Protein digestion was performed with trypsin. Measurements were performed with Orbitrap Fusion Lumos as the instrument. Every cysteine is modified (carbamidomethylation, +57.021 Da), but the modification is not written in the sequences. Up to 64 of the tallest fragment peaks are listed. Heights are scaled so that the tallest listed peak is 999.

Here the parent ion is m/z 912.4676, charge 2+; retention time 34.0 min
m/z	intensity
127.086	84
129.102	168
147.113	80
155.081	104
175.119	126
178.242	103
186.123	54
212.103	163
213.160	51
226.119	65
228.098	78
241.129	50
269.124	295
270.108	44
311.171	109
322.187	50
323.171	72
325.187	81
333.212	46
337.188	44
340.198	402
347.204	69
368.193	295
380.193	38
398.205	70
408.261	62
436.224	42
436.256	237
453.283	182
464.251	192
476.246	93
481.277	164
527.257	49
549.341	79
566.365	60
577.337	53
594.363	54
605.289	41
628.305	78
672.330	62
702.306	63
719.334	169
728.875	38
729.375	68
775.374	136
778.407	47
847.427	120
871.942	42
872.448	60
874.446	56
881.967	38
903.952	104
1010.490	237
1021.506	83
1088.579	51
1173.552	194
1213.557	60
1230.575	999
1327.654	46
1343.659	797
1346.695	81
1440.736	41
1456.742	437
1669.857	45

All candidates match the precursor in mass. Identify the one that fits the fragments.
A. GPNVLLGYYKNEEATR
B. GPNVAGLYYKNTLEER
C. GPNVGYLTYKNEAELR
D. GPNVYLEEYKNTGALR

A: GPNVLLGYYKNEEATR. b and y ions matched to peaks: 20 for A, 8 for B, 8 for C and 8 for D.

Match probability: 0.99
Interpreted peaks: 127.086 [a2], 155.081 [b2], 175.119 [y1], 212.103 [internal-PN], 213.160 [internal-VL], 241.129 [a3], 269.124 [b3], 311.171 [internal-PNV], 340.198 [a4], 347.204 [y3], 368.193 [b4], 453.283 [a5], 464.251 [b5-NH3], 476.246 [y4], 481.277 [b5], 566.365 [a6], 577.337 [b6-NH3], 594.363 [b6], 605.289 [y5], 672.330 [y11(2+)], 702.306 [y6-NH3], 719.334 [y6], 728.875 [y12(2+)], 778.407 [y13(2+)], 847.427 [y7], 903.952 [precursor-NH3(2+)], 1010.490 [y8], 1088.579 [b10-NH3], 1173.552 [y9], 1213.557 [y10-NH3], 1230.575 [y10], 1343.659 [y11], 1456.742 [y12], 1669.857 [y14]